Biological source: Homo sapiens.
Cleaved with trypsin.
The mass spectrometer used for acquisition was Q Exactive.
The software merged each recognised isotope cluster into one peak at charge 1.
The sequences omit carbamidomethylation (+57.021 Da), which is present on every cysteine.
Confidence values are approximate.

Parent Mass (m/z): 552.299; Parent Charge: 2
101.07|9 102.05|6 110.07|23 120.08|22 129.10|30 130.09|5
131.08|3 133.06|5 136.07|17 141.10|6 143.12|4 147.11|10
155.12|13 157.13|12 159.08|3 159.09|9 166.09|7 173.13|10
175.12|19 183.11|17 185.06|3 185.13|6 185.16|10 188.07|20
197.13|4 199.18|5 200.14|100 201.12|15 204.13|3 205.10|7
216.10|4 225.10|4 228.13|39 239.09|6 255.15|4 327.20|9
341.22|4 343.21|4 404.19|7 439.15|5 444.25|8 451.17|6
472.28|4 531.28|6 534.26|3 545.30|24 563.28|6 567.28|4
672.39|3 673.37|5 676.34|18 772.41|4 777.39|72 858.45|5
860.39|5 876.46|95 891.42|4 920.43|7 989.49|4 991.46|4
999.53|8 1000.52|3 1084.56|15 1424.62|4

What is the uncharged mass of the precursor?
1102.583 Da = 2 × (m/z − 1.00728).

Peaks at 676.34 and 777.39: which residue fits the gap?
It works out to 101.05, which fits threonine (T) (residue mass 101.05).

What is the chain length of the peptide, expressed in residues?
Length: 10 residues.

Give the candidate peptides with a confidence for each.
NLVTMTTAPR (99%)

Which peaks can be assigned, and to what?
* 200.14 = a2
* 876.46 = y8
* 777.39 = y7
* 228.13 = b2
* 545.30 = y5
* 175.12 = y1
* 676.34 = y6
* 183.11 = internal-VT-H2O
* 201.12 = internal-VT
* 173.13 = internal-VT-CO
* 327.20 = b3
* 444.25 = y4
* 858.45 = y8-H2O
* 255.15 = y2-NH3
* 343.21 = y3

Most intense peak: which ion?
mz=200.14; ion=a2; description=the first 2 residues (NL), charge 1+, minus CO

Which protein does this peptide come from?
Amine oxidase [copper-containing] 3 (AOC3, Q16853), residues 207 to 216.